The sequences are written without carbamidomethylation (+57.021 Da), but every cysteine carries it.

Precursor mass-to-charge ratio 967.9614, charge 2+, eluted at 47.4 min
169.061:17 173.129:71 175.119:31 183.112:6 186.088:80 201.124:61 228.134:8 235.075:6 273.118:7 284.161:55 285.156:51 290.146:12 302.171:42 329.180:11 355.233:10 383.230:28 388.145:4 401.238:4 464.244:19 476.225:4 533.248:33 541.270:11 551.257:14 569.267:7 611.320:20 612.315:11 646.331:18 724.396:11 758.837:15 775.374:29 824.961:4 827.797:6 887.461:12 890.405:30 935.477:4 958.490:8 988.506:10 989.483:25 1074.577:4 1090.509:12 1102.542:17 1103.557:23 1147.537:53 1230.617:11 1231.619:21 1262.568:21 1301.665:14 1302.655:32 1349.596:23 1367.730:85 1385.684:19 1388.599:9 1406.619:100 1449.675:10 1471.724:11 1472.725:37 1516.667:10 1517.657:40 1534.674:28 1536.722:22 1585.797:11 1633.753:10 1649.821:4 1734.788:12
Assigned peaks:
mz,ion
175.119,y1 +R
290.146,y2 +D
476.225,y3 +W
533.248,y4 +G
646.331,y5 +L
775.374,y6 +E
890.405,y7 +D
1090.509,y9 +TV
1147.537,y10 +G
1262.568,y11 +D
1349.596,y12 +S
1406.619,y13 +G
1534.674,y14 +Q
1633.753,y15 +V
1734.788,y16 +T
201.124,b2 +TV
302.171,b3 +T
401.238,b4 +V
273.118,y2-NH3
1388.599,y13-H2O
1516.667,y14-H2O
1517.657,y14-NH3
758.837,y14-H2O++
183.112,b2-H2O
284.161,b3-H2O
383.230,b4-H2O
173.129,a2
228.134,VQ internal
329.180,TVQ internal
388.145,QGSD internal
Interpretation: TVTVQGSDGTVDELGWDR
Confidence in the match: high, 99%
Not ruled out: n/a
Formula: C81H127N23O32; Calculated mass: 1933.9017 Da; Precursor error: +3.4 ppm; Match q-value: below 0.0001; Protein: FAD-dependent dehydrogenase putative signal peptide (FRAAL4295, Q0RHT6); Stretches of unproven order: T1-V2, T10-V11
Further peaks fit a co-eluting peptide: GQVLSM(+15.99)AQNTYLFSTTR/2 at m/z 966.98, with b2 186.088, b3 285.156, y4 464.244, y5 611.320, y6 724.396, y7 887.461, y8 988.506, y10 1230.617

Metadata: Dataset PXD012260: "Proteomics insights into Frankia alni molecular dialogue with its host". Taxonomy: Frankia alni ACN14a. Sample details: strain: ACN14a. Proteolytic enzyme: trypsin. MS instrument: Q Exactive.